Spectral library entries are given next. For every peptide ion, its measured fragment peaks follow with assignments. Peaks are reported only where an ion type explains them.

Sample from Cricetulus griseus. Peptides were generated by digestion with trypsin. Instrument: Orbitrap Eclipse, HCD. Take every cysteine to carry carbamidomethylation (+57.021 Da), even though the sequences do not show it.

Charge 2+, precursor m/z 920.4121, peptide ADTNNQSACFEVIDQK
187.071	9	b(2)
216.098	14	internal TN
257.160	14	y(2)-18
258.144	24	y(2)-17
275.171	35	y(2)
384.151	10	b(4)-18
390.198	66	y(3)
402.160	8	b(4)
498.191	7	b(5)-18
499.175	13	b(5)-17
503.283	53	y(4)
516.201	18	b(5)
602.350	34	y(5)
627.233	18	b(6)-17
644.260	10	b(6)
714.264	13	b(7)-17
802.325	9	b(8)
878.457	28	y(7)
911.905	11	precursor-17(2+)
1038.490	48	y(8)
1109.524	48	y(9)
1196.557	100	y(10)
1221.452	7	b(11)-17
1324.599	18	y(11)
1438.658	21	y(12)
Probability: 99%

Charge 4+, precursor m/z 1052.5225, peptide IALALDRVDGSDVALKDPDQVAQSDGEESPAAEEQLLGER
361.183	43	y(3)
474.266	16	y(4)
587.352	10	y(5)
606.813	52	y(11)(2+)
650.331	15	y(12)(2+)
715.409	13	y(6)
844.450	21	y(7)
876.972	17	b(17)(2+)
967.558	14	b(9)
973.497	24	y(8)
1044.518	33	y(9)
1047.043	11	b(20)(2+)
1047.548	16	b(20)(2+)+i
1096.585	26	b(21)(2+)
1097.573	19	y(10)-18
1115.565	15	y(10)
1132.097	18	b(22)(2+)
1196.130	19	b(23)(2+)
1212.620	100	y(11)
1226.647	17	b(12)
1299.647	38	y(12)
1325.697	20	b(13)
1390.184	11	b(27)(2+)
1396.746	19	b(14)
1428.695	21	y(13)
1454.719	10	b(28)(2+)
1489.229	13	b(29)-18(2+)
1498.226	17	b(29)(2+)
1509.830	30	b(15)
1557.763	10	y(14)
Probability: 99%

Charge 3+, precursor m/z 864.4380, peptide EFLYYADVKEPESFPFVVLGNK
249.124	82	a(2)
259.106	17	b(2)-18
261.158	16	y(2)
277.119	94	b(2)
318.176	20	y(3)
344.197	14	internal PFV
350.134	20	internal YAD
372.190	24	b(3)-18
390.201	37	b(3)
431.263	33	y(4)
437.264	37	y(8)(2+)
530.328	16	y(5)
535.256	14	b(4)-18
629.400	15	y(6)
776.466	13	y(7)
795.933	14	y(14)(2+)
845.459	23	y(15)(2+)
873.520	89	y(8)
938.488	27	y(17)(2+)
1020.035	48	y(18)(2+)
1101.562	37	y(19)(2+)
1149.581	20	y(20)-17(2+)
1158.109	20	y(20)(2+)
1240.588	15	b(10)-18
1333.711	100	y(12)
1462.754	28	y(13)
Probability: 99%

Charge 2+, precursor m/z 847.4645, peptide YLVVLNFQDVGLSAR
171.149	11	internal VV-28
175.119	9	y(1)
185.164	6	internal LV-28
199.144	8	internal VV
213.159	10	internal LV
228.134	5	internal LN
246.155	5	y(2)
249.159	49	a(2)
277.154	100	b(2)
312.229	8	internal LVV
333.185	12	y(3)
376.223	67	b(3)
447.295	6	a(4)
475.292	12	b(4)
503.293	22	y(5)
602.363	23	y(6)
717.390	15	y(7)
828.417	4	y(8)-17
845.449	36	y(8)
992.515	34	y(9)
1089.526	6	y(10)-17
1106.557	83	y(10)
1202.622	9	y(11)-17
1219.639	67	y(11)
1318.706	35	y(12)
1417.779	17	y(13)
Probability: 99%

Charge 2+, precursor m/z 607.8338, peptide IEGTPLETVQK
129.102	6	y(1)-18
147.112	8	y(1)
215.139	90	a(2)
243.133	62	b(2)
258.144	7	y(2)-17
300.154	12	b(3)
340.188	10	internal PLE
401.203	9	b(4)
407.736	23	y(7)(2+)
475.284	16	y(4)
477.766	15	y(9)-18(2+)
598.826	8	precursor-18(2+)
599.314	7	precursor-17(2+)
604.330	6	y(5)
814.464	100	y(7)
915.510	5	y(8)
972.536	66	y(9)
1083.559	11	y(10)-18
Probability: 99%